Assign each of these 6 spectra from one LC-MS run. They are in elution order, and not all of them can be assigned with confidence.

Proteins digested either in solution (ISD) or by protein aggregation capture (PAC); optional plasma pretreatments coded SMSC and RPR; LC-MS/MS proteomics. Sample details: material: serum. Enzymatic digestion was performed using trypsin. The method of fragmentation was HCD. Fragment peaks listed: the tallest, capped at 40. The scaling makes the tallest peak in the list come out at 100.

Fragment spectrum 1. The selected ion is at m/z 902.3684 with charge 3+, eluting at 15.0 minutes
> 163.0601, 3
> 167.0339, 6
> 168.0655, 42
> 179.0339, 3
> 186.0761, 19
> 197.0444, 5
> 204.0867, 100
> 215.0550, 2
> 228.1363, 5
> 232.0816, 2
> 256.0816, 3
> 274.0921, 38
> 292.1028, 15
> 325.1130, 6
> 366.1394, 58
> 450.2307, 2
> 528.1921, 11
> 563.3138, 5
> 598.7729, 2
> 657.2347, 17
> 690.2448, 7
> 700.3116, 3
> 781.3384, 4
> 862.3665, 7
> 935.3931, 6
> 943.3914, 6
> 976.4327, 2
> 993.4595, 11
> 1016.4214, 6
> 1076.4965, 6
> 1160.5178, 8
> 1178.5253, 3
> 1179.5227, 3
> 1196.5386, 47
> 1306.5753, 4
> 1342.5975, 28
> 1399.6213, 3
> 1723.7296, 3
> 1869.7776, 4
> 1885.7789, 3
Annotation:
m/z 168.0655: oxonium HexNAc-2H2O
m/z 186.0761: oxonium HexNAc-H2O
m/z 204.0867: oxonium HexNAc
m/z 366.1394: oxonium HexHexNAc
m/z 450.2307: y4
m/z 528.1921: oxonium Hex2HexNAc
m/z 563.3138: y5
m/z 598.7729: Y1^2
m/z 700.3116: Y2^2
m/z 781.3384: Y3^2
m/z 862.3665: Y4^2
m/z 943.3914: Y5^2
m/z 993.4595: Y0
m/z 1196.5386: Y1
m/z 1342.5975: Y1+Fuc
m/z 1399.6213: Y2
m/z 1723.7296: Y4
m/z 1885.7789: Y5
Rank 1: NNSDISSTR, glycosylated (about 1712 Da of glycan, composition uncertain) - 90%

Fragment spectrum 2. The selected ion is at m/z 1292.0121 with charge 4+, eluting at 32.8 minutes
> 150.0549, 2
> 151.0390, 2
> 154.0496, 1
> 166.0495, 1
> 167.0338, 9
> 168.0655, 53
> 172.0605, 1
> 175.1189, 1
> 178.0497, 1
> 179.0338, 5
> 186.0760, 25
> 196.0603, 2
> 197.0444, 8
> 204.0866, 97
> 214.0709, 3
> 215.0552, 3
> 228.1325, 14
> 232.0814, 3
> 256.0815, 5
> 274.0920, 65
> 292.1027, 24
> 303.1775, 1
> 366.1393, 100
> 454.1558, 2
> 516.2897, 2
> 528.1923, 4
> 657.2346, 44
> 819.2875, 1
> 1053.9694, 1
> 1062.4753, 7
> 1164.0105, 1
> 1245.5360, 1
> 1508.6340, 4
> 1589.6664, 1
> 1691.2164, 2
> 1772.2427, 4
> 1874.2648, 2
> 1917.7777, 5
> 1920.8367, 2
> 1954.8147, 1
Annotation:
m/z 168.0655: oxonium HexNAc-2H2O
m/z 175.1189: y1
m/z 186.0760: oxonium HexNAc-H2O
m/z 204.0866: oxonium HexNAc
m/z 228.1325: LN internal
m/z 274.0920: oxonium NeuAc-H2O
m/z 292.1027: oxonium NeuAc
m/z 303.1775: y2
m/z 366.1393: oxonium HexHexNAc
m/z 516.2897: y4
m/z 528.1923: oxonium Hex2HexNAc
m/z 657.2346: oxonium HexHexNAcNeuAc
m/z 1062.4753: Y1^2
m/z 1164.0105: Y2^2
m/z 1920.8367: Y0
Rank 1: QNQC(cam)FYNSSYLNVQR plus an N-glycan near 3244 Da; its composition is open - 90%

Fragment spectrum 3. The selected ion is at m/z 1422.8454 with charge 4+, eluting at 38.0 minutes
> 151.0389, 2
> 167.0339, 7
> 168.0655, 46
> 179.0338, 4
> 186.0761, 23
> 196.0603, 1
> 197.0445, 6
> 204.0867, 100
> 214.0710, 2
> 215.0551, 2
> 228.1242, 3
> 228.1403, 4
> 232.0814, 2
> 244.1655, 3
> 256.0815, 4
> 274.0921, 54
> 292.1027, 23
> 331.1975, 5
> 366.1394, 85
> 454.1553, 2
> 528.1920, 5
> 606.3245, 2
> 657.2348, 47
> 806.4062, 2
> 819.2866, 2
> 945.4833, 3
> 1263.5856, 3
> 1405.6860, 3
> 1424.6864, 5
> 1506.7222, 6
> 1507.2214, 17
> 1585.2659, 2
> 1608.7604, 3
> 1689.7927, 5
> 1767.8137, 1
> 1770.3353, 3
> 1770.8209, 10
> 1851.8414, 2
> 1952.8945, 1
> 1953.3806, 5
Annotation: none
Rank 1: not identified

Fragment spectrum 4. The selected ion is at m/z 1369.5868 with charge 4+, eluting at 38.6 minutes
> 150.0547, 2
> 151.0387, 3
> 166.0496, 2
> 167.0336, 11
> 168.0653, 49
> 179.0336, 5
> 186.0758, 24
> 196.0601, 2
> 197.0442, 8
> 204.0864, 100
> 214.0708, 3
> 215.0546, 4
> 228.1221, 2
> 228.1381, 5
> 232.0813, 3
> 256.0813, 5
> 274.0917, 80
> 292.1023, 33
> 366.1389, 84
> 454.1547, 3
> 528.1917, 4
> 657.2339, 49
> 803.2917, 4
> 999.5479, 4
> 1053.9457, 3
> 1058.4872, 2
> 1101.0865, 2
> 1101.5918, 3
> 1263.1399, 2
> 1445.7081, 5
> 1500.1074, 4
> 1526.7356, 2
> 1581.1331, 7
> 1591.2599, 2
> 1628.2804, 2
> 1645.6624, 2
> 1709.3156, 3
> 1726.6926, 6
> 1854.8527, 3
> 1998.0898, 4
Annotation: none
Rank 1: unknown

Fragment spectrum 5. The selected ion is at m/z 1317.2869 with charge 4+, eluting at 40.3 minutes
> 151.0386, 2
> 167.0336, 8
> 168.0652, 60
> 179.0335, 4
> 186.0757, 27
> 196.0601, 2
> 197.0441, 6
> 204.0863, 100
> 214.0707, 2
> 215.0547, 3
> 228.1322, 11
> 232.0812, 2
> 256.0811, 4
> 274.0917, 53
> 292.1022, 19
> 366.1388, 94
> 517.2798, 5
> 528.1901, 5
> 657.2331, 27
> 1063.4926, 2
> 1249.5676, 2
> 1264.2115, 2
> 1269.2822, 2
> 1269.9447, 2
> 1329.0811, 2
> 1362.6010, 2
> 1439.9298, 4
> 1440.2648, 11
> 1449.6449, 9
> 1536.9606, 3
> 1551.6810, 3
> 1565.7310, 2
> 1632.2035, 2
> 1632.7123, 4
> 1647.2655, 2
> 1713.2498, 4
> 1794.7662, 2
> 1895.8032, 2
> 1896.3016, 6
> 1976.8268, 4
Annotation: none
Rank 1: no reliable match

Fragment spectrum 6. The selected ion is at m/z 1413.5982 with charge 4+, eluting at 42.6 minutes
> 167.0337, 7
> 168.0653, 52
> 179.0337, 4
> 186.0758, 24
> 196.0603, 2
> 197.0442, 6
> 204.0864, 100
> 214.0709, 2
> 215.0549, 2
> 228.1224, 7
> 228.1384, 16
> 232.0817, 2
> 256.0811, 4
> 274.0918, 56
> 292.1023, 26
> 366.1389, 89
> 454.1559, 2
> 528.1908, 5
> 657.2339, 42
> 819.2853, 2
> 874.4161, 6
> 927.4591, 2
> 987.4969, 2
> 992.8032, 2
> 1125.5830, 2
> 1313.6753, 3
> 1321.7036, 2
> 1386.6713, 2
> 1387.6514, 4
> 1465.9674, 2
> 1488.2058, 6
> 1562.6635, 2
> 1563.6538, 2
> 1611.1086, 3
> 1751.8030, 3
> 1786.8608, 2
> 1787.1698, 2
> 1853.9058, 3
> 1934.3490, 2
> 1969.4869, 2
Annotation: none
Rank 1: unknown